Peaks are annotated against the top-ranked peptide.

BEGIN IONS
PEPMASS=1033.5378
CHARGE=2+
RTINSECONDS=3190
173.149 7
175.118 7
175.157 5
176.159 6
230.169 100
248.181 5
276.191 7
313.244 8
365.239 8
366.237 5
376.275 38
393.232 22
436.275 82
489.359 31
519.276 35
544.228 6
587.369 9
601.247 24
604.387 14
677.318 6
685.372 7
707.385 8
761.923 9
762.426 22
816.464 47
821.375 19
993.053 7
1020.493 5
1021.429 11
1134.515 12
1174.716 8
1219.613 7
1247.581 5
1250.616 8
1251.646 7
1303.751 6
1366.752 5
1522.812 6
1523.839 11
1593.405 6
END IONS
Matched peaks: 376.275 -> y1, 489.359 -> y2, 604.387 -> y3, 816.464 -> y5, 587.369 -> y6++, 761.923 -> y9++, 393.232 -> b1, 544.228 -> b2, 601.247 -> b3, 1250.616 -> b6, 365.239 -> a1, 685.372 -> int K(tmt)PDD, 230.169 -> tag ion
Match: (tmt)-YC(triox)GYEK(tmt)PDDIK(tmt)
Certainty: fairly confident
Competing matches: none in contention
Modifications: a TMT 6/10/11-plex tag on the N-terminus, trioxidation on C2, a TMT 6/10/11-plex tag on K6 and a TMT 6/10/11-plex tag on K11 | Monoisotopic mass: 2065.0646 Da | Error: -1.7 ppm | Share of listed intensity explained: 51% | Bond coverage: 8 of 10 | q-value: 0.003 | Residues the ladder does not order: Y4-E5, P7-D8

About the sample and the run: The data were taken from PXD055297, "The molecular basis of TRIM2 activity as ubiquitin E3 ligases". Organisms in this study: Homo sapiens and Mus musculus. Recorded for this sample: method: TMT isobaric labelling, high pH reversed-phase fractionation, nanoLC-MS/MS DDA; fraction: fraction 10. Digestion of the proteins employed trypsin. Peptides were fragmented with HCD.